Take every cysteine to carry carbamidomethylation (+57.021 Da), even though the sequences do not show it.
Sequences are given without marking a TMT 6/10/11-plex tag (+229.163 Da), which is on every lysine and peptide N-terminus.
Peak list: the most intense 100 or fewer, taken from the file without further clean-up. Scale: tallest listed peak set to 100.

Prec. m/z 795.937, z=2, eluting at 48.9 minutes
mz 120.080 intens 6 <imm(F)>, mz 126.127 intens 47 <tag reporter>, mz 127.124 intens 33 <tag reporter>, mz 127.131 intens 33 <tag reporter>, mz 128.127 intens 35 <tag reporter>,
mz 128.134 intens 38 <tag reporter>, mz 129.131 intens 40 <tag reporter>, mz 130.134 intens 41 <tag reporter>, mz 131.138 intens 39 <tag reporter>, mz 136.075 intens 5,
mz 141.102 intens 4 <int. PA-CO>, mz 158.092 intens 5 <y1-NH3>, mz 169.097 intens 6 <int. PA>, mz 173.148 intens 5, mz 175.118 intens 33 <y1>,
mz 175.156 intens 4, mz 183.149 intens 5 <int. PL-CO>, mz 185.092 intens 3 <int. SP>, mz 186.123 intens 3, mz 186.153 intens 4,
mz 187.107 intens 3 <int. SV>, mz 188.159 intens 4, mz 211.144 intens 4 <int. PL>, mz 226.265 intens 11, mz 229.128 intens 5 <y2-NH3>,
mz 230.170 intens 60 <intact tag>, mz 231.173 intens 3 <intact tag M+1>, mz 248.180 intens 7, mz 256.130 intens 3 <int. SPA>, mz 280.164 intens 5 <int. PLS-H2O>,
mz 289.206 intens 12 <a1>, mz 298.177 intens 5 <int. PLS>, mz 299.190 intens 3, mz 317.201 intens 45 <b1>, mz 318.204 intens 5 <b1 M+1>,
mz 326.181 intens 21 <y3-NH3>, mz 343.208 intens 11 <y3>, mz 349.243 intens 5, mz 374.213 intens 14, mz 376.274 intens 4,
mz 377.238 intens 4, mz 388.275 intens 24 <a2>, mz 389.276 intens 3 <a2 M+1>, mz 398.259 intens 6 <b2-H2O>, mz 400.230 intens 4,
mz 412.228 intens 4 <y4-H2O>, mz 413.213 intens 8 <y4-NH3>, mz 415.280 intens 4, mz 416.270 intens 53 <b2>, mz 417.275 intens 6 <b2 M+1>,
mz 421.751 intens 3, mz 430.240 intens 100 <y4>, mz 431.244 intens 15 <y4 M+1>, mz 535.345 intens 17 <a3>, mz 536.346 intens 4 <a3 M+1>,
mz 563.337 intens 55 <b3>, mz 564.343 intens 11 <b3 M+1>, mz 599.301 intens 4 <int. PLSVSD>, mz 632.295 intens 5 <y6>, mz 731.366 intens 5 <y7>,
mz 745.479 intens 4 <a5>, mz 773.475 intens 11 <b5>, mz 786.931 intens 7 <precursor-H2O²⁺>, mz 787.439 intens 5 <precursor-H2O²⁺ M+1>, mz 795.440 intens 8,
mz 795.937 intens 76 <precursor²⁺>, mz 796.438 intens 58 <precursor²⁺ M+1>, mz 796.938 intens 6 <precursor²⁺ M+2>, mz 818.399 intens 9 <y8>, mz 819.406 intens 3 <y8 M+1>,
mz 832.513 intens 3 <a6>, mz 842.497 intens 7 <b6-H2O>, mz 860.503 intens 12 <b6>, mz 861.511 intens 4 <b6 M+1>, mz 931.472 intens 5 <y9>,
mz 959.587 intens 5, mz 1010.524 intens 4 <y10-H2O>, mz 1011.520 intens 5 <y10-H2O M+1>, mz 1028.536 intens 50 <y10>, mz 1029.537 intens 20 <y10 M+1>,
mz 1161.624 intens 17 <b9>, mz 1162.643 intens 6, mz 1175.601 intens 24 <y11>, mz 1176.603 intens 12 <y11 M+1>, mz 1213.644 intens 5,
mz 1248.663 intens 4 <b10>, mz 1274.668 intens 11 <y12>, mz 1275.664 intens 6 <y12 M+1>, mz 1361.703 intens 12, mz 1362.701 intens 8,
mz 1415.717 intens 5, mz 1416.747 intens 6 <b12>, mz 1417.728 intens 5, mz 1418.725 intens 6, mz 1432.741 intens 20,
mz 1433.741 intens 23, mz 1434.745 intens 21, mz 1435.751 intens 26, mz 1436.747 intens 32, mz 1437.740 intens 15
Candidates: {"SVFPLSVSDSPAR": "very high"}
Modified residues: only the fixed ones | Share of listed intensity explained: 81% | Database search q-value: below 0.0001 | Protein match: Protein unc-13 homolog D (UNC13D, Q70J99) | Residues: 415-427 | Order not shown by the fragments: S8-D9, P11-A12

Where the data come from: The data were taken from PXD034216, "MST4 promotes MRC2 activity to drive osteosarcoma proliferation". Sample species: Homo sapiens. Experimental condition: strain: SaOS-2; material: osteosarcoma cells; tmt mix: MST4 overexpression and empty vector control, three replicates each. Protease for the digest: trypsin. The fragmentation method was HCD, and the measurements were made on Orbitrap Fusion.